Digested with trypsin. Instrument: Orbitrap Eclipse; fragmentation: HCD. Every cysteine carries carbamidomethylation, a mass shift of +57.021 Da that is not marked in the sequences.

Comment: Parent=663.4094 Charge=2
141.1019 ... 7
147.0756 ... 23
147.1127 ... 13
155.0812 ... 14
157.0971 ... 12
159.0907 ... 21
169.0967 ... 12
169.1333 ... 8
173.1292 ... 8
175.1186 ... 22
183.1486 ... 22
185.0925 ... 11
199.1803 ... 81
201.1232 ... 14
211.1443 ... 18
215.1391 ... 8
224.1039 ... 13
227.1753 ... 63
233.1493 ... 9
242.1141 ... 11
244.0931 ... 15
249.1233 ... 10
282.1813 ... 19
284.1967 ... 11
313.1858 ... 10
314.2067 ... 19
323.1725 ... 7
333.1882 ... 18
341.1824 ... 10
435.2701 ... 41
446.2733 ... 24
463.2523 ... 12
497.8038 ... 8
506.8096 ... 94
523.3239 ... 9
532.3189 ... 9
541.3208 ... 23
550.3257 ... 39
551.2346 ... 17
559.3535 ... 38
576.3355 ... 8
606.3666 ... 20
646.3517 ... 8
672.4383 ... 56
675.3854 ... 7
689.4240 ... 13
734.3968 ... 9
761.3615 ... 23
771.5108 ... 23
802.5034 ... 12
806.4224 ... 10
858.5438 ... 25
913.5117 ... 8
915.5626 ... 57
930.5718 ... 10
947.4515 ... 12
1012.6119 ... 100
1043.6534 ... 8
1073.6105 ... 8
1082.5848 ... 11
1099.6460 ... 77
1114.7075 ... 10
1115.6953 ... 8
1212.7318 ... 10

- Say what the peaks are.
    175.12 y1 +R
  333.19 y3 +SA
  446.27 y4 +L
  559.35 y5 +L
  672.44 y6 +L
  771.51 y7 +V
  858.54 y8 +S
  915.56 y9 +G
  1012.61 y10 +P
  506.81 y10(2+)
  1099.65 y11 +S
  550.33 y11(2+)
  1212.73 y12 +L
  227.18 b2 +LL
  314.21 b3 +S
  497.80 y10-18(2+)
  541.32 y11-18(2+)
  199.18 a2
  155.08 int(PG)
  157.10 int(SP-28)
  173.13 int(LS-28)
  185.09 int(SP)
  201.12 int(LS)
  224.10 int(SPG-18)
  242.11 int(SPG)
  341.18 int(PGSV)

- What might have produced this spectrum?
  LLSPGSVLLLSAR (99%)
Probable second peptide in the scan: LPALQILLTNTK (2+), giving y1 147.11, b2 211.14, b3 282.18, y4 463.25, b5 523.32, y5 576.34, y7 802.50